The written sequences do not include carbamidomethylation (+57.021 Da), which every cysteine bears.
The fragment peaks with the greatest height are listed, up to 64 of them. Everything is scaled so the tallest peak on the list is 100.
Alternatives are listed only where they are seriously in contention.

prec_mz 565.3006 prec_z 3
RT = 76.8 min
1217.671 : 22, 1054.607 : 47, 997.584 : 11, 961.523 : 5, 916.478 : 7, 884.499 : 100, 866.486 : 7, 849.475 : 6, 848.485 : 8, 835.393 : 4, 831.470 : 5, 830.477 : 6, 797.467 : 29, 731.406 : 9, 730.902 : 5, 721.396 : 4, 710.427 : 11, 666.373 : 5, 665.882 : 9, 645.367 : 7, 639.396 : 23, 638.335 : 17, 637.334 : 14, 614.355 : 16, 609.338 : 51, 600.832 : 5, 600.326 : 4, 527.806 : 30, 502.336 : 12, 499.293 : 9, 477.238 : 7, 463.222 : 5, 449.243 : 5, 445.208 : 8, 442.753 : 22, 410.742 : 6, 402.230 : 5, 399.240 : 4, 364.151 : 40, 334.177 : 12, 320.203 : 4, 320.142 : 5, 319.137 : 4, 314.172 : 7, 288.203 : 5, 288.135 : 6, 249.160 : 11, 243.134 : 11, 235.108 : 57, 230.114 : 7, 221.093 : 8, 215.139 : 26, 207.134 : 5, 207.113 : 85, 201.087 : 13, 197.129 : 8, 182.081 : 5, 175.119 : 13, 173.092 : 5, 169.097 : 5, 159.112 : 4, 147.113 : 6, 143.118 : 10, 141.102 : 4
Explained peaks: y1+ (175.119), y2+ (288.203), y4+ (502.336), y5+ (639.396), y5++ (320.203), y6+ (710.427), y7+ (797.467), y7++ (399.240), y8+ (884.499), y8++ (442.753), y9+ (997.584), y9++ (499.293), y10+ (1054.607), y10++ (527.806), y11+ (1217.671), y11++ (609.338), y12++ (665.882), b2+ (235.108), b3+ (364.151), b4+ (477.238), y8-H2O+ (866.486), y11-H2O++ (600.326), y11-NH3++ (600.832), y13-H2O++ (721.396), a2+ (207.113), a4+ (449.243), int(AE-CO) (173.092), int(TL-H2O) (197.129), int(AE) (201.087), int(TL) (215.139), int(YG) (221.093), int(EI) (243.134), int(AEI) (314.172), int(IYG) (334.177), int(EIYG) (463.222)
Best candidate: YAEIYGISSAHTLLR - 0.99
Modifications: none; Formula: C77H120N20O23; Error: -2.1 ppm; Intensity explained: 78%; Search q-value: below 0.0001; Organism: Homo sapiens; Stretches of unproven order: Y1-A2, T12-L13

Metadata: Species of origin: Homo sapiens. Experimental condition: material: retinal pigment epithelium, organelle-enriched fraction; clinical group: early AMD (Minnesota Grading System stage 2). The protease used was trypsin. Spectrometer: Orbitrap Fusion Lumos.